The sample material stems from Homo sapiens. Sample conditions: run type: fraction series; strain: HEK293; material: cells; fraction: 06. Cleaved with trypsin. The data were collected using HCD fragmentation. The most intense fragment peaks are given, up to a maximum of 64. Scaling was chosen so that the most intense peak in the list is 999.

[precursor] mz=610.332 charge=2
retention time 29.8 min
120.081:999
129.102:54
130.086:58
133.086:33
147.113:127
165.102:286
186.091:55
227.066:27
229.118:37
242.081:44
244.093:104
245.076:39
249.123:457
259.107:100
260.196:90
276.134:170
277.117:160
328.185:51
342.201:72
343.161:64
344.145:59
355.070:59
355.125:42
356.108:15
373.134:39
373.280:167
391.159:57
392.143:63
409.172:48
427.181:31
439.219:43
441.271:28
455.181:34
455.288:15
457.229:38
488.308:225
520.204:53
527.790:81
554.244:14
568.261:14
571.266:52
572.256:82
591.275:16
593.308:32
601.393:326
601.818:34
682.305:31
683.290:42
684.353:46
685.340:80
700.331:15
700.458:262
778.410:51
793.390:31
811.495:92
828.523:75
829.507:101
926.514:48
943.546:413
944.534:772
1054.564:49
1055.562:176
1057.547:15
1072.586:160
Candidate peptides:
* FQDQ[+0.9840]VLDLLK, 95%
Modified residues: deamidation on Q4 | Molecular formula: C56H90N12O18 | Order taken from the database: none
Fragment matches: 147.113 y1; 260.196 y2; 373.280 y3; 488.308 y4; 601.393 y5; 700.458 y6; 829.507 y7; 944.534 y8; 1072.586 y9; 276.134 b2; 391.159 b3; 520.204 b4; 129.102 y1-H2O; 130.086 y1-NH3; 811.495 y7-H2O; 926.514 y8-H2O; 527.790 y9-H2O^2+; 259.107 b2-NH3; 601.818 parent-NH3^2+; 229.118 internal Q[+0.9840]V; 244.093 internal QD; 245.076 internal DQ[+0.9840]; 328.185 internal VLD; 342.201 internal Q[+0.9840]VL; 344.145 internal DQ[+0.9840]V; 373.134 internal QDQ[+0.9840]; 441.271 internal VLDL; 455.288 internal LDLL; 457.229 internal DQ[+0.9840]VL; 120.081 Imm-F